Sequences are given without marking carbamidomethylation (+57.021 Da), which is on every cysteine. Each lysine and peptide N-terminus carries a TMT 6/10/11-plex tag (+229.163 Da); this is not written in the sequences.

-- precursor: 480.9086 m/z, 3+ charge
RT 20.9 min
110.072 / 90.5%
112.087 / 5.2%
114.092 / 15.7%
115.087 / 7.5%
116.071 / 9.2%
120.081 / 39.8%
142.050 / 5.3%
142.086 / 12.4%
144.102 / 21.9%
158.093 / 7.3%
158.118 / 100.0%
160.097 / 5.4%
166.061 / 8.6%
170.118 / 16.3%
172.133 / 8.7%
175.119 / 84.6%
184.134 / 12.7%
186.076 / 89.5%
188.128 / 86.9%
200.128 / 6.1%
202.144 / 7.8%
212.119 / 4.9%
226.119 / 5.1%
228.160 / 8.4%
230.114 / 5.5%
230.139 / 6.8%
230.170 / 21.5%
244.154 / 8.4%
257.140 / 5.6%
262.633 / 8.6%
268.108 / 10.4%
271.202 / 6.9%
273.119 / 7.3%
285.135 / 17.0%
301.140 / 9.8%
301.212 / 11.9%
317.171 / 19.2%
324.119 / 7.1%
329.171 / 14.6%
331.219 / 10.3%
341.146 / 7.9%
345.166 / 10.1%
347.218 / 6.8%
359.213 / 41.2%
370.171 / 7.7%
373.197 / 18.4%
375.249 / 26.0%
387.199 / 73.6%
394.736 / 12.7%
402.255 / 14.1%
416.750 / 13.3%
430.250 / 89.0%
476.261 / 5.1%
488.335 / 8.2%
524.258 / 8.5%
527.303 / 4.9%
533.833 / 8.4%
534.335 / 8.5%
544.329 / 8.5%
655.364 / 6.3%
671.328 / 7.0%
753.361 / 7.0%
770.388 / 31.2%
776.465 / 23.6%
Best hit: EAPQDFHPDR
Estimated probability: 0.99
Not ruled out: none in contention
Mods: only the fixed ones
Calculated monoisotopic mass: 1439.6996 Da
Precursor error: +3.0 ppm
Explained intensity: 47%
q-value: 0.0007
Source protein: Filamin-A (Flna, Q8BTM8)
Location: 665-674
Taxon: Mus musculus
Peak identities: {"y1": 175.119, "y3": 387.199, "y4": 524.258, "y4++": 262.633, "y5": 671.328, "b1": 359.213, "b2": 430.250, "b3": 527.303, "b4": 655.364, "b5": 770.388, "y1-NH3": 158.093, "y2-NH3": 273.119, "y3-NH3": 370.171, "b5-NH3": 753.361, "a1": 331.219, "a2": 402.255, "internal PQ": 226.119, "internal FH-CO": 257.140, "internal FH": 285.135, "internal PQD": 341.146, "immonium H": 110.072, "immonium R-NH3": 112.087, "immonium F": 120.081, "cleaved tag": 230.170}

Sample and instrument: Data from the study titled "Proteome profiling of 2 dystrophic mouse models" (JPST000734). The sample under study is from Mus musculus. Experimental condition: strain: C57BL/6 background; material: tibialis anterior muscle; health: mixed: healthy and Duchenne muscular dystrophy models; multiplexed genotypes: wild type, mdx, mdx52 (3 mice each); fraction: IEF fraction 42. The protease used was trypsin. Fragmentation was carried out by HCD, with Q Exactive as the instrument.